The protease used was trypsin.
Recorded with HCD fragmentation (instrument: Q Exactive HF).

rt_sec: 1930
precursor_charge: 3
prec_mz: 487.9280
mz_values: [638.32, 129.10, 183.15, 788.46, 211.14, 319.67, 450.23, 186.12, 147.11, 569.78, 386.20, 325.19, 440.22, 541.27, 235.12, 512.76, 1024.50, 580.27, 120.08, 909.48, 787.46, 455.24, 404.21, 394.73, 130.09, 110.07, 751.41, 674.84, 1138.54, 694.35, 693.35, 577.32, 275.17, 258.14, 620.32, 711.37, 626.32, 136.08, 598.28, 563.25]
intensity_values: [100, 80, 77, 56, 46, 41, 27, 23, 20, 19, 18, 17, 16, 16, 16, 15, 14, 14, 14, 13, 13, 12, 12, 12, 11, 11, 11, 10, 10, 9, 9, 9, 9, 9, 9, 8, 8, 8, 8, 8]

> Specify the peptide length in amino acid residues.
Number of residues: 13.

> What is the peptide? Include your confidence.
IPLNN[+0.9840]GTLPHEQK, firm, 99%

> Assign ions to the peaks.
[(638.32, "y5"), (129.10, "y1-H2O"), (183.15, "a2"), (211.14, "b2"), (319.67, "y5 2+"), (450.23, "y12 3+"), (147.11, "y1"), (569.78, "y10 2+"), (386.20, "y3-H2O"), (325.19, "internal PLN"), (440.22, "internal PLNN[+0.9840]"), (541.27, "y4"), (235.12, "internal PH"), (512.76, "y9 2+"), (1024.50, "y9"), (909.48, "y8"), (455.24, "y8 2+"), (404.21, "y3"), (130.09, "y1-NH3"), (110.07, "imm H"), (751.41, "y6"), (674.84, "y12 2+"), (1138.54, "y10"), (693.35, "b7-H2O"), (275.17, "y2"), (258.14, "y2-NH3"), (620.32, "y5-H2O"), (711.37, "b7"), (626.32, "y11 2+")]